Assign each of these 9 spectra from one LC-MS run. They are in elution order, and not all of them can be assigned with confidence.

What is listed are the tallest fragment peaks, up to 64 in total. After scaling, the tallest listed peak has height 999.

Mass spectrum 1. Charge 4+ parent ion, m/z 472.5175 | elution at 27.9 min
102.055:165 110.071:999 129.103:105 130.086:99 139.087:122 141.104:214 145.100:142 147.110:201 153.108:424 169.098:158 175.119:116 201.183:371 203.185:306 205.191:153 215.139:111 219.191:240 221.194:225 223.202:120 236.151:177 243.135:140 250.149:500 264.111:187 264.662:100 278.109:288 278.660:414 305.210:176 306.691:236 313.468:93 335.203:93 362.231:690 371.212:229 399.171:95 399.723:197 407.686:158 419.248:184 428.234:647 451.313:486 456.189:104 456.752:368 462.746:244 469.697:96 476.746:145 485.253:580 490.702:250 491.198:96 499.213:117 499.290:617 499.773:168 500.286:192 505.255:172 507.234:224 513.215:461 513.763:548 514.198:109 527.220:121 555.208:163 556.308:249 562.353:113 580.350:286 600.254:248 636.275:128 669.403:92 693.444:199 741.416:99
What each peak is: none made
Assignment: unidentified

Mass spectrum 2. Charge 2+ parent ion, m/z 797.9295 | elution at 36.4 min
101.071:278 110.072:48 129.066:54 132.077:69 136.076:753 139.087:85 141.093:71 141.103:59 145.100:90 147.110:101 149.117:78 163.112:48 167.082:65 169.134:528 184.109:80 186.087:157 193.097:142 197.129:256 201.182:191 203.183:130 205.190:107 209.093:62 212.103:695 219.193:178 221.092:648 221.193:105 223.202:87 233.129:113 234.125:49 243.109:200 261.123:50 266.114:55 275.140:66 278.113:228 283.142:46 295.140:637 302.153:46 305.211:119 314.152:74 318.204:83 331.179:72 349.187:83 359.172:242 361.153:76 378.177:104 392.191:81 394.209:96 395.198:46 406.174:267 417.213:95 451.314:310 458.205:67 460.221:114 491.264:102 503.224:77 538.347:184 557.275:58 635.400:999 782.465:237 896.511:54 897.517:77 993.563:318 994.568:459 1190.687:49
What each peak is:
- y1 +K[+304.2054], 451.314
- y2 +S, 538.347
- y3 +P, 635.400
- y4 +F, 782.465
- y5 +N, 896.511
- y6 +P, 993.563
- b2 +YG, 221.092
- b3 +G, 278.113
- b4 +Q, 406.174
- b5 +P, 503.224
- a2, 193.097
- a4, 378.177
- int. GGQ, 243.109
- int. PNF, 359.172
- imm. Q, 101.071
- imm. Y, 136.076
- intact tag, 305.211
Assignment: YGGQPVPNFPSK[+304.2054] (prob. 99%)
Calculated mass: 1593.8458 Da; Explained intensity: 46%; Bonds covered: 10 of 11; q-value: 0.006; Stretches of unproven order: Y1-G2

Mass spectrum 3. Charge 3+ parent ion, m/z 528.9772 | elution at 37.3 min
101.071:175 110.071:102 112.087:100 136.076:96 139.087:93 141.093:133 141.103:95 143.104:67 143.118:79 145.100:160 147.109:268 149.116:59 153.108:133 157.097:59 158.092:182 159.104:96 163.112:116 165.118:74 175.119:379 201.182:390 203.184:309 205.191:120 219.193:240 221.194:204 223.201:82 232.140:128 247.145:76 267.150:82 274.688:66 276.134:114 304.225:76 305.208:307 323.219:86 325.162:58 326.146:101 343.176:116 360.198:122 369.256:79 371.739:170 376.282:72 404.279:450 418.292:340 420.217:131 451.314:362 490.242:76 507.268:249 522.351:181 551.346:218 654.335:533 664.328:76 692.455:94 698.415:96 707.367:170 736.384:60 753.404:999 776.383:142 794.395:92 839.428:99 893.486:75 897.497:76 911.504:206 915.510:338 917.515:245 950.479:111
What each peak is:
- y1 +K[+304.2054], 451.314
- y2 +A, 522.351
- y4 +GL, 692.455
- b1 +[+304.2054]-I, 418.292
- b3 +C[+71.0371]D, 707.367
- b4 +S, 794.395
- b6 +VG, 950.479
- b4-H2O, 776.383
- intact tag, 305.208
Assignment: [+304.2054]-IC[+71.0371]DSVGLAK[+304.2054] (prob. 40%)

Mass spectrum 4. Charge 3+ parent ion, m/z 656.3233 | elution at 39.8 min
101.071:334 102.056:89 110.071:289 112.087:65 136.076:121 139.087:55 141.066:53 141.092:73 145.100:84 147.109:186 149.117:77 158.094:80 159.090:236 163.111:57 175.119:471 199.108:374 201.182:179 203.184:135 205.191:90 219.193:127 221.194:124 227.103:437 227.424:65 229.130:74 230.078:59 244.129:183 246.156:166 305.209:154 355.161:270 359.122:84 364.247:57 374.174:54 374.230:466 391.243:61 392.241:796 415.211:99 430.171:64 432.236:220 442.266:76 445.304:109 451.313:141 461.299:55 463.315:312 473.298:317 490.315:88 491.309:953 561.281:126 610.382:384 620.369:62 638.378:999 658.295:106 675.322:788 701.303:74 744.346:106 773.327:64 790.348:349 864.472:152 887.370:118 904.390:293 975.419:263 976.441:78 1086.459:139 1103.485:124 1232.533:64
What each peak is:
- y1 +R, 175.119
- y2 +A, 246.156
- y3 +W, 432.236
- y4 +E, 561.281
- y5 +N, 675.322
- y6 +N[+0.9840], 790.348
- y7 +N, 904.390
- y8 +A, 975.419
- y9 +Q, 1103.485
- y10 +E, 1232.533
- b1 +[+304.2054]-S, 392.241
- b2 +V, 491.309
- b3 +F, 638.378
- b5 +PE, 864.472
- y1-NH3, 158.094
- y2-NH3, 229.130
- y3-NH3, 415.211
- y5-NH3, 658.295
- y6-NH3, 773.327
- y7-NH3, 887.370
- y9-NH3, 1086.459
- b2-H2O, 473.298
- b3-H2O, 620.369
- a1, 364.247
- a2, 463.315
- a3, 610.382
- int. PE-CO, 199.108
- int. PE, 227.103
- int. NN[+0.9840], 230.078
- int. PEQ, 355.161
- int. N[+0.9840]NE, 359.122
- int. NEW, 430.171
- imm. Q, 101.071
- imm. E, 102.056
- imm. R-NH3, 112.087
- imm. W, 159.090
Assignment: [+304.2054]-SVFPEQANN[+0.9840]NEWAR (prob. 98%)
Calculated mass: 1965.9488 Da; Explained intensity: 74%; Bonds covered: 13 of 13; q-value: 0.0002; Organism: Capra hircus; Stretches of unproven order: none

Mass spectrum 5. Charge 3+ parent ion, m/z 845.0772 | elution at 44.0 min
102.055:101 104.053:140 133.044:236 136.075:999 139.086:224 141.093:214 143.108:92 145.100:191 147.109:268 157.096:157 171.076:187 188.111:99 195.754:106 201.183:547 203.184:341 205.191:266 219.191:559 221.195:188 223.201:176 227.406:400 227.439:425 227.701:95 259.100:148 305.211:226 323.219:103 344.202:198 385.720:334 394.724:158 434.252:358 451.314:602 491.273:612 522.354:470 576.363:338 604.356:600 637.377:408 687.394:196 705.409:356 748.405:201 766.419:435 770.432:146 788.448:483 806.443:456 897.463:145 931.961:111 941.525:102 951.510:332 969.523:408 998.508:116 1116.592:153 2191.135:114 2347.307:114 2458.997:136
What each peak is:
- y1 +K[+304.2054], 451.314
- y2 +A, 522.354
- y3 +D, 637.377
- y4 +E, 766.419
- y5 +M, 897.463
- y6 +T, 998.508
- b1 +[+304.2054]-E, 434.252
- b2 +G, 491.273
- b3 +I, 604.356
- b4 +T, 705.409
- b5 +T, 806.443
- b6 +Y, 969.523
- b7 +F, 1116.592
- y4-H2O, 748.405
- b4-H2O, 687.394
- b5-H2O, 788.448
- b6-H2O, 951.510
- a3, 576.363
- int. SGN, 259.100
- imm. E, 102.055
- imm. M, 104.053
- imm. C(cam), 133.044
- imm. Y, 136.075
- intact tag, 305.211
Assignment: [+304.2054]-EGITTYFSGNC[+57.0215]TMEDAK[+304.2054] isolated at M+1 (prob. 95%)
Calculated mass: 2531.2133 Da; Explained intensity: 58%; Bonds covered: 13 of 16; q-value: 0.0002; Organism: Capra hircus; Stretches of unproven order: S8-C11

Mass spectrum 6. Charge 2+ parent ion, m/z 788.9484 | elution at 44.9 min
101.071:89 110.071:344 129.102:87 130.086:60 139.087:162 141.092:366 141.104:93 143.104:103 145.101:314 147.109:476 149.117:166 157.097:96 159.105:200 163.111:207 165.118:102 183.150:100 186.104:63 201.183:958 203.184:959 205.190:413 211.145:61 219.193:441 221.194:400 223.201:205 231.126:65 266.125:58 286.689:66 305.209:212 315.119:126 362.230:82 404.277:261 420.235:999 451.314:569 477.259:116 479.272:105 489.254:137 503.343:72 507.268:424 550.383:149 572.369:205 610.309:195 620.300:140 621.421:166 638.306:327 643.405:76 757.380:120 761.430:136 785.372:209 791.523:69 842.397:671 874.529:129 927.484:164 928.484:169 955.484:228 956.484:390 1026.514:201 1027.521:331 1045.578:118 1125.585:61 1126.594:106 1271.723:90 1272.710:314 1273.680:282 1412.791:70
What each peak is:
- y1 +K[+304.2054], 451.314
- y2 +V, 550.383
- y3 +A, 621.421
- y5 +GI, 791.523
- b1 +[+304.2054]-D, 420.235
- b2 +S, 507.268
- b3 +M, 638.306
- b4 +F, 785.372
- b5 +G, 842.397
- b6 +I, 955.484
- b7 +A, 1026.514
- b8 +V, 1125.585
- b2-H2O, 489.254
- b3-H2O, 620.300
- a2, 479.272
- a3, 610.309
- a4, 757.380
- a6, 927.484
- intact tag, 305.209
- a6 isotope, 928.484
- b6 isotope, 956.484
- b7 isotope, 1027.521
- b8 isotope, 1126.594
Assignment: [+304.2054]-DSMFGIAVK[+304.2054] isolated at M+1 (prob. 99%)
Calculated mass: 1574.8952 Da; Explained intensity: 41%; Bonds covered: 8 of 8; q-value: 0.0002; Stretches of unproven order: none

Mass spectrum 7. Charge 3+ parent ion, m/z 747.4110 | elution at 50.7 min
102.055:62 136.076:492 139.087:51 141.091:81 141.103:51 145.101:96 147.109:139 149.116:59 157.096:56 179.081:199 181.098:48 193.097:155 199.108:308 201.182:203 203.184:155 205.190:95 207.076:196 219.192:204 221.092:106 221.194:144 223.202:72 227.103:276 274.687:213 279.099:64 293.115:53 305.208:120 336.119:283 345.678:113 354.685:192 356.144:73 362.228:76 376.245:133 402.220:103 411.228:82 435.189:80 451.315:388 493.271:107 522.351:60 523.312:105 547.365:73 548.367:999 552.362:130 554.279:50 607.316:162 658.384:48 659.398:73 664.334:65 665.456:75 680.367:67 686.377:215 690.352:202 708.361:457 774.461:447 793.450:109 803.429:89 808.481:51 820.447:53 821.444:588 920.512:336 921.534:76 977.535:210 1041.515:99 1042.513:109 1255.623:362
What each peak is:
- y1 +K[+304.2054], 451.315
- y2 +P, 548.367
- y2++, 274.687
- y4 +PE, 774.461
- b1 +[+304.2054]-G, 362.228
- b2 +M, 493.271
- b3 +N, 607.316
- b4 +T, 708.361
- b5 +L, 821.444
- b6 +V, 920.512
- b7 +G, 977.535
- y3-H2O, 659.398
- b4-H2O, 690.352
- b5-H2O, 803.429
- a4, 680.367
- a5, 793.450
- int. VG, 157.096
- int. PE-CO, 199.108
- int. PE, 227.103
- imm. E, 102.055
- intact tag, 305.208
Assignment: [+304.2054]-GMNTLVGC[+57.0215]DLVPEPK[+304.2054] isolated at M+2 (prob. 99%)
Calculated mass: 2237.2009 Da; Explained intensity: 50%; Bonds covered: 10 of 14; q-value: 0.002; Stretches of unproven order: C8-V11, P12-E13

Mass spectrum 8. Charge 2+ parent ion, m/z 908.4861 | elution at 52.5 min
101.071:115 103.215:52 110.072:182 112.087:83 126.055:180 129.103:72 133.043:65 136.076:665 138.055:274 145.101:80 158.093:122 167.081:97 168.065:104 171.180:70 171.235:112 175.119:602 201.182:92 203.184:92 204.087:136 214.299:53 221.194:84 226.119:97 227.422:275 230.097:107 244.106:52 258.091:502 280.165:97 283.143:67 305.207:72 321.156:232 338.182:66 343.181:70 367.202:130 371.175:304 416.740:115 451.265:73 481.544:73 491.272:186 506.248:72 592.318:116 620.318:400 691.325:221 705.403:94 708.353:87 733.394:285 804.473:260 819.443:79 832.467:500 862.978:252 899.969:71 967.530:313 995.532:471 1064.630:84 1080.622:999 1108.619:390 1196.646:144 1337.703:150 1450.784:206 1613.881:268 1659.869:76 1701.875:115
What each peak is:
- y1 +R, 175.119
- y2 +Y, 338.182
- y3 +I, 451.265
- y5 +PC[+57.0215], 708.353
- y9, 1196.646
- b1 +[+304.2054]-E[+57.0215], 491.272
- b2 +E, 620.318
- b3 +L, 733.394
- b4 +V, 832.467
- b5 +Y, 995.532
- b6 +L, 1108.619
- y1-NH3, 158.093
- y2-NH3, 321.156
- y5-NH3, 691.325
- a2, 592.318
- a3, 705.403
- a4, 804.473
- a6, 1080.622
- precursor-NH3++, 899.969
- int. PC[+57.0215]-CO, 230.097
- int. PC[+57.0215], 258.091
- int. LPC[+57.0215], 371.175
- imm. R-NH3, 112.087
- imm. C(cam), 133.043
- imm. Y, 136.076
Assignment: [+304.2054]-E[+57.0215]ELVYLPC[+57.0215]IYR (prob. 75%)

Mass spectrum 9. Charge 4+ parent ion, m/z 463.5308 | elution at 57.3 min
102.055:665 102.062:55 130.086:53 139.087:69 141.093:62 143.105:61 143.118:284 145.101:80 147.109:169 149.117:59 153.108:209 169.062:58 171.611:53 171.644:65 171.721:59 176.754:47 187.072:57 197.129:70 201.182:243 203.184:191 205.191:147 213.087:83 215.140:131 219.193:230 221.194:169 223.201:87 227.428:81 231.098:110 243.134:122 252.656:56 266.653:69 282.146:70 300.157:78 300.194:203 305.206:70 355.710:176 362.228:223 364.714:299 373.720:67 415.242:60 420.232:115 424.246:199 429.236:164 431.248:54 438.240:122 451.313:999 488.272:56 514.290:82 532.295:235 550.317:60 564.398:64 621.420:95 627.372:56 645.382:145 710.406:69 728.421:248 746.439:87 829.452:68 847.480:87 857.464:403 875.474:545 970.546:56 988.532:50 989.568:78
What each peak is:
- y1 +K[+304.2054], 451.313
- y2 +L, 564.398
- y3 +G, 621.420
- b1 +[+304.2054]-G, 362.228
- b2 +S[-18.0106], 431.248
- b3 +T, 532.295
- b4 +L, 645.382
- b5 +T, 746.439
- b6 +E, 875.474
- b3-H2O, 514.290
- b4-H2O, 627.372
- b5-H2O, 728.421
- b6-H2O, 857.464
- b7-H2O, 970.546
- a6, 847.480
- imm. E, 102.055
Assignment: [+304.2054]-GS[-18.0106]TLTEILEGLK[+304.2054] (prob. 60%); else [+304.2054]-GST[-18.0106]LTEILEGLK[+304.2054] (prob. 30%)
Localization is not certain.

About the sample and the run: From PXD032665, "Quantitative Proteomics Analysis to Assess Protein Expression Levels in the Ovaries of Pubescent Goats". Biological source: Capra hircus. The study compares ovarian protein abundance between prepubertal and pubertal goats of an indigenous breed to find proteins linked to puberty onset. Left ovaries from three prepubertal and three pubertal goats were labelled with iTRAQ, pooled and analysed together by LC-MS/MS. The sample: strain: Anhui white goat; material: ovary; itraq mix: prepubertal and pubertal ovaries. Enzyme: trypsin. Instrument: Q Exactive HF.